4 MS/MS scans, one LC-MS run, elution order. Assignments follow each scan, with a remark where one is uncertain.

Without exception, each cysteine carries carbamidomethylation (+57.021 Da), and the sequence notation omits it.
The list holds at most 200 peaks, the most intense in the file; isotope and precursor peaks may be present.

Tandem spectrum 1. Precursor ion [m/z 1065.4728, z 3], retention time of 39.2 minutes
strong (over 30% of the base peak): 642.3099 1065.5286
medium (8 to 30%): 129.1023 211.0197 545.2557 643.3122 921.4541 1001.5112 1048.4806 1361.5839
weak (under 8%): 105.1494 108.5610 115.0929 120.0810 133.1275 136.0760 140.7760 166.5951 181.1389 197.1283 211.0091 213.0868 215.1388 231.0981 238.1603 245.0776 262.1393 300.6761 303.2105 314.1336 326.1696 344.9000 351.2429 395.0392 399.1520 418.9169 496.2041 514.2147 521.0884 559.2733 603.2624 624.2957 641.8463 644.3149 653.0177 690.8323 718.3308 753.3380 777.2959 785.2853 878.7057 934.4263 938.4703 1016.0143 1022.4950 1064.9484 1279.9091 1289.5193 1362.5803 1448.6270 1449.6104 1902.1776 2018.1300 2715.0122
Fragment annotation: y2 +DK at 262.1393, y5 +PGE at 545.2557, y6 +P at 642.3099, y12 at 1361.5839, y13 +S at 1448.6270, b2 +IT at 215.1388, y1-H2O at 129.1023, y6-H2O at 624.2957, y7-H2O at 753.3380, b2-H2O at 197.1283, b3-H2O at 326.1696, int. PD at 213.0868, int. TE at 231.0981, int. ED at 245.0776, int. PDT at 314.1336, int. PGED at 399.1520, int. PPGED at 496.2041, imm. Y at 136.0760, y6 13C at 643.3122, y6 13C2 at 644.3149, y12 13C at 1362.5803
Candidate: ITETGAVKPTGECSGEQSPDTNYEPPGEDK isolated at M+1 (0.55)

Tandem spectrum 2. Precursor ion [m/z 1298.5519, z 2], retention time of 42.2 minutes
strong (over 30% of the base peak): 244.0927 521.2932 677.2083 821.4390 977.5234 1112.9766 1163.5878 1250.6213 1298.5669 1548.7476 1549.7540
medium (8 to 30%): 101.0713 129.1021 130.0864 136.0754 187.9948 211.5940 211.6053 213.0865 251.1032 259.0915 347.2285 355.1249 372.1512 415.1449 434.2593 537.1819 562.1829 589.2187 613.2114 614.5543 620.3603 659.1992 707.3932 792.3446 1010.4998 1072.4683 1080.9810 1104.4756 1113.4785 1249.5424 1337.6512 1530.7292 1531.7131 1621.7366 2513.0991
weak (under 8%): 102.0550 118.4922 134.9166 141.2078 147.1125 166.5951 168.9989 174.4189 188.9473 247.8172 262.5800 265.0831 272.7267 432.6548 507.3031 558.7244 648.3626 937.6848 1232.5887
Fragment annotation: y1 +K at 147.1125, y3 +SI at 347.2285, y4 +S at 434.2593, y5 +S at 521.2932, y6 +V at 620.3603, y7 +S at 707.3932, y8 +N at 821.4390, y10 +GV at 977.5234, y12 +GE at 1163.5878, y13 +S at 1250.6213, y14 +S at 1337.6512, y16 +PN at 1548.7476, y22++ at 1112.9766, b2 +DQ at 244.0927, b3 +Q at 372.1512, y1-H2O at 129.1021, y1-NH3 at 130.0864, y16-H2O at 1530.7292, y16-NH3 at 1531.7131, y22-CH4SO++ at 1080.9810, b3-NH3 at 355.1249, int. PD at 213.0865, int. PDSD at 415.1449, int. PDSDM(ox) at 562.1829, int. PDSDM(ox)D at 677.2083, imm. Q at 101.0713, imm. E at 102.0550, y22++ 13C at 1113.4785, y16 13C at 1549.7540
Candidate: DQQPDSDM(ox)DPNSSGEGVNSVSSSIK (0.99)

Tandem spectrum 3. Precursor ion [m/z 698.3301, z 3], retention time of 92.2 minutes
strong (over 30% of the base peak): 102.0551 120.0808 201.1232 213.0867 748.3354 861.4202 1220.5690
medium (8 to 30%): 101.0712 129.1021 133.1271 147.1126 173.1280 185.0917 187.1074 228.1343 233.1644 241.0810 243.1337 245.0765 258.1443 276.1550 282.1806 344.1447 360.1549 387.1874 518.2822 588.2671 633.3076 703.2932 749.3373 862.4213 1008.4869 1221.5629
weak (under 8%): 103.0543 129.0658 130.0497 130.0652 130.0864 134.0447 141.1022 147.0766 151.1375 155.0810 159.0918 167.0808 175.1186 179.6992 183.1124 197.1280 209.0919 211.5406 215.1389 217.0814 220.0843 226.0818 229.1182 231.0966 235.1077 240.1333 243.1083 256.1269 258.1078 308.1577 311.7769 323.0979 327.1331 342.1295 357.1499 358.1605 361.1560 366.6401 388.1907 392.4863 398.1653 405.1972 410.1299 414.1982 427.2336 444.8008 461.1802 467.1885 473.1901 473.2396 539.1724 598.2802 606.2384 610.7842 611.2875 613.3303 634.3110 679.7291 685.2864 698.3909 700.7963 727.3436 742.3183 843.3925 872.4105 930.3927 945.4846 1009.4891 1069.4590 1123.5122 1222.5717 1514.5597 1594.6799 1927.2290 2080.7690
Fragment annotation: y1 +K at 147.1126, y2 +E at 276.1550, y3 +E at 405.1972, y4 +I at 518.2822, y5 +D at 633.3076, y6 +D at 748.3354, y7 +I at 861.4202, y8 +F at 1008.4869, y9 +D at 1123.5122, y10 +P at 1220.5690, y10++ at 610.7842, b2 +LS at 201.1232, b8 at 872.4105, y1-H2O at 129.1021, y1-NH3 at 130.0864, y2-H2O at 258.1443, y3-H2O at 387.1874, b2-H2O at 183.1124, b3-H2O at 282.1806, b6-NH3 at 598.2802, a2 at 173.1280, int. PD-CO at 185.0917, int. SV at 187.1074, int. PD at 213.0867, int. IE-CO at 215.1389, int. ID at 229.1182, int. NQ at 243.1083, int. IE at 243.1337, int. QE at 258.1078, int. EPD at 342.1295, int. IDD at 344.1447, int. NNQ at 357.1499, int. DIE at 358.1605, int. PDF at 360.1549, int. DDIE at 473.1901, int. PDFI at 473.2396, int. PDFID at 588.2671, int. PDFIDD at 703.2932, imm. Q at 101.0712, imm. E at 102.0551, imm. F at 120.0808, int. PDF 13C at 361.1560, y3-H2O 13C at 388.1907, y10++ 13C at 611.2875, y5 13C at 634.3110, y6 13C at 749.3373, y7 13C at 862.4213, y8 13C at 1009.4891, y10 13C at 1221.5629, y10 13C2 at 1222.5717
Candidate: LSVSNNQEPDFIDDIEEK isolated at M+1 (0.90)

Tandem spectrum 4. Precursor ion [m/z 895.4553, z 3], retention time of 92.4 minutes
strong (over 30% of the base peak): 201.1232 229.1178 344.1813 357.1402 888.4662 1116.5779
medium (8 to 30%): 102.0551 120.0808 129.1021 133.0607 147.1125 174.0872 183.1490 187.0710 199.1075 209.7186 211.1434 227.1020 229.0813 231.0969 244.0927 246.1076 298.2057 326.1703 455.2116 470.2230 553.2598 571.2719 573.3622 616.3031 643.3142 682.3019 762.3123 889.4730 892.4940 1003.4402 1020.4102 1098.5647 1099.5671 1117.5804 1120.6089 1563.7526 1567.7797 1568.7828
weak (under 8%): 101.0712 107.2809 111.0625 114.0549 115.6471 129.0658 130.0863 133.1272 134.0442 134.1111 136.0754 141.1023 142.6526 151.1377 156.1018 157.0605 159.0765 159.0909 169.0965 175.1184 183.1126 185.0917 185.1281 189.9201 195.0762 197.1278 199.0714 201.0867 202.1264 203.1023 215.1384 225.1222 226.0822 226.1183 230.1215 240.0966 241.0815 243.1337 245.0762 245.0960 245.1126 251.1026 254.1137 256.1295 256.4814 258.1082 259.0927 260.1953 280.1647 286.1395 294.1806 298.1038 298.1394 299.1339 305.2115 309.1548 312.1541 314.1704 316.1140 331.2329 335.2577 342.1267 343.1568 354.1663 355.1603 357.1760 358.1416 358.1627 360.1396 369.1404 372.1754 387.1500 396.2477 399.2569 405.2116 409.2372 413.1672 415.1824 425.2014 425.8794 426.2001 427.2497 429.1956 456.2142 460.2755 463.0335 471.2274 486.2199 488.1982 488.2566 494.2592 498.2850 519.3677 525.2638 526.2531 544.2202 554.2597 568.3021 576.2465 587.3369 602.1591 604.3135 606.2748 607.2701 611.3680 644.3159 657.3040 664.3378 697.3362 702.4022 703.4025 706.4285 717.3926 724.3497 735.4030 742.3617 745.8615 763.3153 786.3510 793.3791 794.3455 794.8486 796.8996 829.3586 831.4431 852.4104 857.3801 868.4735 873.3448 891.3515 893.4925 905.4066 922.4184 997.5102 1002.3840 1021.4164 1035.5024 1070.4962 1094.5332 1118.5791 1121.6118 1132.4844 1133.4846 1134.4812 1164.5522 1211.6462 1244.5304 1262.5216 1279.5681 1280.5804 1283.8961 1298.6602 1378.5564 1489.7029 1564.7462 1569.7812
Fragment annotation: y1 +K at 147.1125, y11 at 1279.5681, b2 +IS at 201.1232, b7 at 682.3019, y1-H2O at 129.1021, y1-NH3 at 130.0863, y3-NH3 at 314.1704, b2-H2O at 183.1126, b4-H2O at 357.1760, b6-H2O at 607.2701, imm. Q at 101.0712, imm. E at 102.0551, imm. F at 120.0808, imm. Y at 136.0754, b2 13C at 202.1264, y11 13C at 1280.5804
Candidate: ISSSYSGRVLKQVFEDGQ(deam)ELESPK (0.50); or ISSSYSGRVLKQVFEDGQELESPK isolated at M+1 (0.10)

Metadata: The sample material stems from Homo sapiens. The study maps site-specific nuclear protein phosphorylation in resting T lymphocytes and in T lymphocytes stimulated with IL-2 for five minutes. SILAC labelling mixes both states in every run, and phosphopeptides were enriched with TiO2. The experiment was done in three biological replicates, each fractionated into several runs. Conditions of this sample: material: T lymphocyte nuclei; extract: TiO2 phosphopeptide enrichment; silac mix: resting vs IL-2 stimulated 5 min. Digestion of the proteins employed trypsin. The fragments were produced by HCD.